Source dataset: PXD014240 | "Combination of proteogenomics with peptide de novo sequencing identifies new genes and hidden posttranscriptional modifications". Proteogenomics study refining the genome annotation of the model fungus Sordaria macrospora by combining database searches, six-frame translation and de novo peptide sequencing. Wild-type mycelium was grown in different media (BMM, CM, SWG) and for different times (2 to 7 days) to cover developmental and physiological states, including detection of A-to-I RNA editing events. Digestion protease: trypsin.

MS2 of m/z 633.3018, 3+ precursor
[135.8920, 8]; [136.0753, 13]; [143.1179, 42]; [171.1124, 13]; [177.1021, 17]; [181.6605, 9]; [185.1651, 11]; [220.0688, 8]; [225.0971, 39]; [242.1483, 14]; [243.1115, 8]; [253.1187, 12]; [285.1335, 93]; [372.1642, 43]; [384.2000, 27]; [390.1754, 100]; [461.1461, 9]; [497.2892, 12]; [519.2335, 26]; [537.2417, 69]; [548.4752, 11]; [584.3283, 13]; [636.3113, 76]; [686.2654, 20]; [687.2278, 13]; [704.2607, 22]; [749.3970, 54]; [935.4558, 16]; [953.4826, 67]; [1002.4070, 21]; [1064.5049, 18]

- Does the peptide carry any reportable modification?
  Affirmative: carbamidomethylation on C5.

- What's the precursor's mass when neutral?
  With 1.00728 as the proton mass, (m/z − 1.00728) × 3 = 1896.884 Da.

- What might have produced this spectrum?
  VADNC[+57.0215]SGLQGFLVFHSF (0.99)

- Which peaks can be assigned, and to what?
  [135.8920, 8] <?>; [136.0753, 13] <?>; [143.1179, 42] <a2>; [171.1124, 13] <b2>; [177.1021, 17] <?>; [181.6605, 9] <?>; [185.1651, 11] <?>; [220.0688, 8] <?>; [225.0971, 39] <HS internal>; [242.1483, 14] <LQ internal>; [243.1115, 8] <?>; [253.1187, 12] <y2>; [285.1335, 93] <FH internal>; [372.1642, 43] <y3-H2O>; [384.2000, 27] <VFH internal>; [390.1754, 100] <y3>; [461.1461, 9] <ADNC[+57.0215] internal>; [497.2892, 12] <?>; [519.2335, 26] <y4-H2O>; [537.2417, 69] <y4>; [548.4752, 11] <?>; [584.3283, 13] <?>; [636.3113, 76] <y5>; [686.2654, 20] <?>; [687.2278, 13] <b7-NH3>; [704.2607, 22] <b7>; [749.3970, 54] <y6>; [935.4558, 16] <?>; [953.4826, 67] <y8>; [1002.4070, 21] <?>; [1064.5049, 18] <y9-NH3>

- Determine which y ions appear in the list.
  y2, y3, y4, y5, y6 and y8.